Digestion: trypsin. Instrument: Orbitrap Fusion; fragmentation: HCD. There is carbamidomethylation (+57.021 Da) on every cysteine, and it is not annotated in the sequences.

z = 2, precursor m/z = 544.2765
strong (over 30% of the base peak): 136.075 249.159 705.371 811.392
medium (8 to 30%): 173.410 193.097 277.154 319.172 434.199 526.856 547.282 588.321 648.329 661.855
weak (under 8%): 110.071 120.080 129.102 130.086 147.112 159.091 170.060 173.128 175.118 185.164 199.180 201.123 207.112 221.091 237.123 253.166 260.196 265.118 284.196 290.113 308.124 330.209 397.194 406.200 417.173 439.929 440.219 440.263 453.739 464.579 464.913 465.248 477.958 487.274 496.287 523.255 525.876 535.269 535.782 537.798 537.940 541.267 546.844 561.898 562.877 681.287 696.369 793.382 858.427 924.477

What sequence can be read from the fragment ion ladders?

Precursor m/z = 544.2765, charge = 2+, neutral mass = 1086.538 Da.

Reading from the C-terminal end, the y series starts at water plus a proton (19.018):
y1 175.118: +156.100 = R
y3 319.172: +144.054 = a gap that fits G + S (order open)
y4 434.199: +115.027 = D
y5 547.282: +113.083 = L/I
y6 648.329: +101.047 = T
y7 811.392: +163.063 = Y
y8 924.477: +113.085 = L/I
Beyond the last y ion, up to the whole peptide (MH+): 163.07 = Y

Beginning at a proton (1.007), read the b ions from the N-terminus:
b2 277.154: +276.147 = a gap that fits L/I + Y (order open)
b3 440.219: +163.065 = Y
b4 541.267: +101.048 = T

Sequence with mass gaps: YLYTLD[gap 144.054]R. Each L may be isoleucine.

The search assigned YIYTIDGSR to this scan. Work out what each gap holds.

The gap of 144.054 is GS, calculated 144.053.
Total: 1086.535 Da calculated, 1086.538 Da from the precursor.

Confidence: confident
What each peak is: [(175.118, "y1"), (319.172, "y3"), (434.199, "y4"), (547.282, "y5"), (648.329, "y6"), (811.392, "y7"), (406.200, "y7^2"), (924.477, "y8"), (277.154, "b2"), (440.219, "b3"), (541.267, "b4"), (417.173, "y4-NH3"), (793.382, "y7-H2O"), (397.194, "y7-H2O^2"), (453.739, "y8-H2O^2"), (523.255, "b4-H2O"), (249.159, "a2"), (535.269, "precursor-H2O^2"), (237.123, "internal YT-CO"), (265.118, "internal YT"), (136.075, "Y immonium")]